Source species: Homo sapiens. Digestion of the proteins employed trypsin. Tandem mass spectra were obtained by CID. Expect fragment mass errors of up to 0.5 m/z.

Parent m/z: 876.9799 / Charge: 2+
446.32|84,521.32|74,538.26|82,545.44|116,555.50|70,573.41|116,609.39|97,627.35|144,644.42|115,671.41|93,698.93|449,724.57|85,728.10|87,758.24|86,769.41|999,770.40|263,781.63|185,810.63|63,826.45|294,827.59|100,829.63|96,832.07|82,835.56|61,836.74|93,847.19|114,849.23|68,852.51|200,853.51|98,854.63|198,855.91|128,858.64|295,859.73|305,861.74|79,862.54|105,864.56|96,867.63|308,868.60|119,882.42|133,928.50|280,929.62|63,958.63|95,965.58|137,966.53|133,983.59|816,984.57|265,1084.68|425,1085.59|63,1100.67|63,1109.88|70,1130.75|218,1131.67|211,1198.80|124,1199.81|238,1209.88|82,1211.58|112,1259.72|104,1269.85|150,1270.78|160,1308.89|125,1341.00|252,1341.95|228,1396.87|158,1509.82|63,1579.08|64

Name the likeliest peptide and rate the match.
#1 ANNIAANGVFHVVTGLR, 99%

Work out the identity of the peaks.
446.32 y_4
538.26 b_6-NH3
545.44 y_5
555.50 b_6
644.42 y_6
781.63 y_7
867.63 prec-H2O++
928.50 y_8
929.62 y_8 13C
1084.68 y_10
1085.59 y_10 13C
1109.88 b_11
1198.80 y_11
1269.85 y_12
1341.00 y_13
1341.95 y_13 13C
1579.08 b_16

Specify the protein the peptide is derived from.
Stabilin-1 (STAB1, Q9NY15), residues 478 to 494.

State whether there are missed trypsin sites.
Missed cleavages: none.